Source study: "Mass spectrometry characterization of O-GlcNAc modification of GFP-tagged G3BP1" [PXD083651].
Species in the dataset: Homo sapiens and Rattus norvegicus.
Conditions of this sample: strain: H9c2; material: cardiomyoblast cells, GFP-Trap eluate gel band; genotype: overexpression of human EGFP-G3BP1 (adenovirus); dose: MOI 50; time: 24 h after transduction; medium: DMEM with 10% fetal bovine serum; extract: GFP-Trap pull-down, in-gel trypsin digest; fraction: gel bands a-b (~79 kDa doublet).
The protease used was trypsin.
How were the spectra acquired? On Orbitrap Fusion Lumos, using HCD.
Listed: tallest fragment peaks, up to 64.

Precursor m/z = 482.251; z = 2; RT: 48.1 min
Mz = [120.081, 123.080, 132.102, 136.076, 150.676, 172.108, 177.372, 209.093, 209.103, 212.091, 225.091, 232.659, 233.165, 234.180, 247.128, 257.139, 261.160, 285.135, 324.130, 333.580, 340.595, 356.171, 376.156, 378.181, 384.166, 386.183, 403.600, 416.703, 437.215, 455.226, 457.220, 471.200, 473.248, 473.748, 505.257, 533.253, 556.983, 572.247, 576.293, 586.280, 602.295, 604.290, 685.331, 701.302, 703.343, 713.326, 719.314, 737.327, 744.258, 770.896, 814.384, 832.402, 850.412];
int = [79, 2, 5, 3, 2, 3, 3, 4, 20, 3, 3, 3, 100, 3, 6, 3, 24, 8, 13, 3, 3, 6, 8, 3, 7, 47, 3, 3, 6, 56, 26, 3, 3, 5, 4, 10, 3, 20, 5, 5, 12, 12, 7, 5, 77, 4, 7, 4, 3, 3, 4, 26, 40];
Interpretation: LFTFHADI
Confidence in the match: very strong, 99%
Matched intensity: 81%
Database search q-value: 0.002
Protein's organism: Bos taurus
Labelled peaks:
| m/z | ion |
|---|---|
| 233.165 | a2 |
| 120.081 | imm F |
| 703.343 | y6 |
| 455.226 | y4 |
| 386.183 | TFH internal |
| 850.412 | y7 |
| 832.402 | b7 |
| 457.220 | TFHA internal |
| 261.160 | b2 |
| 209.103 | HA internal |
| 324.130 | HAD internal |
| 602.295 | y5 |
| 533.253 | FTFH internal |
| 285.135 | FH internal |
| 685.331 | y6-H2O |
| 247.128 | y2 |
| 356.171 | FHA internal |
| 437.215 | y4-H2O |
| 132.102 | y1 |
| 814.384 | b7-H2O |
| 471.200 | FHAD internal |
| 416.703 | b7²⁺ |
| 257.139 | FH-CO internal |
| 473.248 | precursor-H2O²⁺ |